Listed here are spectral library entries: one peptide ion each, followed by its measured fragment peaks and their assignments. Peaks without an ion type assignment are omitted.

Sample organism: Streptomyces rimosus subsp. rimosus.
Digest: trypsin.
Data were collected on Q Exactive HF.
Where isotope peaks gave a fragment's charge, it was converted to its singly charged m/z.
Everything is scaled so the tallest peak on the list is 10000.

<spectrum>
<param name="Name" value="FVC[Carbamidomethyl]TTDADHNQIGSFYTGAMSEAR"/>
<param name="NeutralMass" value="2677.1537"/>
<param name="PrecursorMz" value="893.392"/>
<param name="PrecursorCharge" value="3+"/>
<productMz>219.150 246.157 247.144 407.176 462.233 499.217 593.271 664.309 822.379 884.916 985.443 1127.484 1132.513 1216.527 1219.542 1258.558 1276.565 1289.516 1389.646 1517.701 1528.650 1631.754 1954.881 2271.997 2414.003 2432.027</productMz>
<rel_int>7271 1587 2256 1230 1029 824 1624 1122 8452 1282 7056 783 2534 1285 1877 1051 10000 858 2754 696 544 827 901 1667 2296 2966</rel_int>
<ion>"a2+" "y2+" "b2+" "b3+" "y4+" "SFYT internal" "y5+" "y6+" "y8+" "y16++" "y9+" "y21-H2O++" "y10+" "y22++" "y11+" "y12-H2O+" "y12+" "b11+" "y13+" "y14+" "b14-H2O+" "y15+" "y18+" "y21+" "y22-H2O+" "y22+"</ion>
</spectrum>
Estimated confidence: firm

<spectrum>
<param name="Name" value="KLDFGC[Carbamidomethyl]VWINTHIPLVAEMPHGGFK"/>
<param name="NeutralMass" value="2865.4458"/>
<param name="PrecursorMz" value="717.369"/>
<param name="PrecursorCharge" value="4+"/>
<productMz>340.188 408.224 466.240 510.296 545.283 625.322 642.337 721.330 773.377 820.402 889.459 902.424 973.459 1006.494 1072.521 1233.625 1282.669 1334.665 1443.722 1471.719 1584.802 1794.942 1894.015</productMz>
<rel_int>2276 2396 1591 1021 1869 1674 10000 815 2325 2621 900 1859 4424 1811 1156 868 3834 1590 2332 3549 5467 3873 1759</rel_int>
<ion>"b3-NH3+" "y4+" "INTH internal" "PLVAE internal" "y5+" "y6-NH3+" "y6+" "b6+" "y7+" "b7+" "b15-NH3++" "y8+" "y9+" "b8+" "y10+" "b10+" "y12+" "b11+" "a12+" "b12+" "b13+" "b15+" "b16+"</ion>
</spectrum>
Estimated confidence: firm

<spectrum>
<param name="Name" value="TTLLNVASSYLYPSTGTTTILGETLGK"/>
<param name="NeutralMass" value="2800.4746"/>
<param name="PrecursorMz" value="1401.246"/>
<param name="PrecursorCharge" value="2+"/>
<productMz>204.135 298.177 316.188 341.220 418.267 429.273 526.291 543.316 604.335 624.376 625.360 642.385 695.410 696.395 713.423 717.418 830.503 931.545 1032.552 1050.554 1133.647 1145.623 1163.631 1190.665 1291.706 1308.687 1326.700 1378.742 1457.787 1475.799 1620.851 1638.862 1751.945 1915.019 2002.056 2089.075 2160.105 2801.494</productMz>
<rel_int>245 770 363 206 447 247 223 352 1042 289 498 839 194 331 375 1049 359 500 798 273 195 279 270 668 488 236 217 409 839 10000 310 3123 1641 471 370 1025 785 284</rel_int>
<ion>"y2+" "b3-H2O+" "b3+" "LLN internal" "y4+" "b4+" "b5-NH3+" "b5+" "y6+" "b6-H2O+" "b6-NH3+" "b6+" "b7-H2O+" "b7-NH3+" "b7+" "y7+" "y8+" "y9+" "b10-H2O+" "b10+" "y11+" "b11-H2O+" "b11+" "y12+" "y13+" "b12-H2O+" "b12+" "y14+" "y15-H2O+" "y15+" "y16-H2O+" "y16+" "y17+" "y18+" "y19+" "y20+" "y21+" "p+"</ion>
</spectrum>
Estimated confidence: firm

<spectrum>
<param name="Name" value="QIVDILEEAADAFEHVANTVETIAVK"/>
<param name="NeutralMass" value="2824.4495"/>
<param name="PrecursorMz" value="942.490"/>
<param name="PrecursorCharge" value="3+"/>
<productMz>197.129 201.124 214.156 215.104 215.139 224.140 225.124 229.120 242.151 243.134 246.182 317.219 323.209 324.192 328.187 341.219 342.203 430.306 438.236 439.220 456.245 531.356 551.320 552.307 569.330 641.369 660.396 793.446 814.935 907.972 974.558 1045.593 1144.663 1179.594 1281.719 1410.760 1557.825 1628.868 1663.799 1743.888 1885.969 1997.000 2015.015 2126.039 2144.056 2257.135 2277.094 2370.235 2485.253</productMz>
<rel_int>4377 1511 10000 2642 829 1812 941 1176 4587 1001 1791 3264 1257 1995 1785 1197 808 962 3096 6270 2922 1349 988 2417 1456 1210 1323 812 1189 1337 1898 6675 2944 1675 2196 1465 2018 1249 1354 1130 4565 1573 3848 1747 6362 9194 973 2189 4031</rel_int>
<ion>"TI-H2O internal" "TV internal" "a2+" "VD internal" "TI internal" "b2-H2O+" "b2-NH3+" "DI internal" "b2+" "LE internal" "y2+" "y3+" "b3-H2O+" "b3-NH3+" "IVD internal" "b3+" "DIL internal" "y4+" "b4-H2O+" "b4-NH3+" "b4+" "y5+" "b5-H2O+" "b5-NH3+" "b5+" "y12++" "y6+" "b7-H2O+" "y15++" "y17++" "y9+" "y10+" "y11+" "b11-H2O+" "y12+" "y13+" "y14+" "y15+" "b15-H2O+" "y16+" "y18+" "y19-H2O+" "y19+" "y20-H2O+" "y20+" "y21+" "b21-H2O+" "y22+" "y23+"</ion>
</spectrum>
Estimated confidence: firm